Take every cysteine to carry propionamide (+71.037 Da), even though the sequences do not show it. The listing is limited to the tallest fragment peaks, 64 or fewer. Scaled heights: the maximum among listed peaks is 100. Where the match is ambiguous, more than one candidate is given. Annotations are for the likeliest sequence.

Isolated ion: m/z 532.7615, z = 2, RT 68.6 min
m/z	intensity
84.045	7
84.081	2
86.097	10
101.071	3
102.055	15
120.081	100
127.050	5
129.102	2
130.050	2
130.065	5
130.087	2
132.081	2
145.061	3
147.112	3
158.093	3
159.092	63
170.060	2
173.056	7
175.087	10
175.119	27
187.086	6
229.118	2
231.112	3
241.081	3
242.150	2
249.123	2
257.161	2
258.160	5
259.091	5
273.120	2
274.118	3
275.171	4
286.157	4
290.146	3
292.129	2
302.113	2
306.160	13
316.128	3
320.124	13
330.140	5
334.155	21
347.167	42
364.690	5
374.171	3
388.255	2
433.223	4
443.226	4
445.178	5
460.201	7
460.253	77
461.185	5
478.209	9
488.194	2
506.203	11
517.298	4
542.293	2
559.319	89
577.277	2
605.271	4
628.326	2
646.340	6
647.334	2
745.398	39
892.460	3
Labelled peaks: y1 at 175.119, y2 at 290.146, y3 at 347.167, y4 at 460.253, y5 at 559.319, y6 at 745.398, y7 at 892.460, b2 at 173.056, b3 at 320.124, b4 at 506.203, b5 at 605.271, y1-NH3 at 158.093, y2-NH3 at 273.120, y3-NH3 at 330.140, y4-NH3 at 443.226, y5-NH3 at 542.293, y6-NH3^2 at 364.690, b3-H2O at 302.113, b4-H2O at 488.194, a2 at 145.061, a3 at 292.129, a4 at 478.209, a5 at 577.277, int. WV-CO at 258.160, int. WV at 286.157, int. FW-CO at 306.160, int. FW at 334.155, int. FWV at 433.223, imm L/I at 86.097, imm F at 120.081, imm W at 159.092
Best match: GDFWVLGDR
Certainty: very strong
Theoretical neutral mass: 1063.5087 Da
Error: -0.2 ppm
Intensity explained: 81%
Cleavages seen: 7 of 8
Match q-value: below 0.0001
Observed mass: 1063.508 Da
Order not fixed by the main ion series: G1-D2

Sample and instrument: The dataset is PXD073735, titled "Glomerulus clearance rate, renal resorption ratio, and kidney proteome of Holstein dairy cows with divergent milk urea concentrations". Sample source (organism): Bos taurus. Conditions of this sample: strain: German Holstein; material: kidney cortex and medulla; medium: total mixed ration, 15% crude protein. Digestion: trypsin. Spectrometer: Q Exactive HF.